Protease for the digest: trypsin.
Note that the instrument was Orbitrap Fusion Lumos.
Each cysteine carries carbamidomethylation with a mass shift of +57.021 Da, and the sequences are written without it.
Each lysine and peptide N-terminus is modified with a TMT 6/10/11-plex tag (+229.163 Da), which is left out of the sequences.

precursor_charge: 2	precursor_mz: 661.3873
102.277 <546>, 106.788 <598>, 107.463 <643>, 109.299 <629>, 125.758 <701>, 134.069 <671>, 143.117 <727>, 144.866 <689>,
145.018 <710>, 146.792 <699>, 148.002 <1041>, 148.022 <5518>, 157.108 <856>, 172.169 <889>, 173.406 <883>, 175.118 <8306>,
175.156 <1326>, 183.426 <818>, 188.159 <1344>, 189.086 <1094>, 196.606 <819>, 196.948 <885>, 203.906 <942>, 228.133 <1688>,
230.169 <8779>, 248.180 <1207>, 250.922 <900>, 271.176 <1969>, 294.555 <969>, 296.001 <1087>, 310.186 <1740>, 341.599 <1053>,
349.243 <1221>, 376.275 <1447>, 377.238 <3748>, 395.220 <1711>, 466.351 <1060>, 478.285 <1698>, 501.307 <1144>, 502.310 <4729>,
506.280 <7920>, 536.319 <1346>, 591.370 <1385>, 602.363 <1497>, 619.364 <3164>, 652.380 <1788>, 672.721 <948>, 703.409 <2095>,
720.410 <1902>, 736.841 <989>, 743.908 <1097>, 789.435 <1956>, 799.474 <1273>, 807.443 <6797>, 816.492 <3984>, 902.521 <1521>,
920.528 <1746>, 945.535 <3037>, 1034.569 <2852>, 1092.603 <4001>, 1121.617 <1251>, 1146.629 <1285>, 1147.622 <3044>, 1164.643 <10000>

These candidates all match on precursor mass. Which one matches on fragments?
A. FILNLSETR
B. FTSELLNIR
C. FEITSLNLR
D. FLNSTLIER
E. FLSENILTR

C fits best. How many b and y ions does each candidate match? 3 for A, 7 for B, 12 for C, 3 for D and 3 for E.

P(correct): 99%
Assignments: whole tag at 230.169, y_1 at 175.118, b_2 at 506.280, b_5 at 807.443, y_7 at 816.492, b_1 at 377.238, b_3 at 619.364, y_8 at 945.535, b_7 at 1034.569, y_6 at 703.409, y_2-17 at 271.176, b_5-18 at 789.435, b_4 at 720.410, prec-18^2 at 652.380, b_6 at 920.528, a_2 at 478.285, int. LN at 228.133, b_6-18 at 902.521, y_5 at 602.363, a_3 at 591.370, a_1 at 349.243, int. TS at 189.086, y_1-18 at 157.108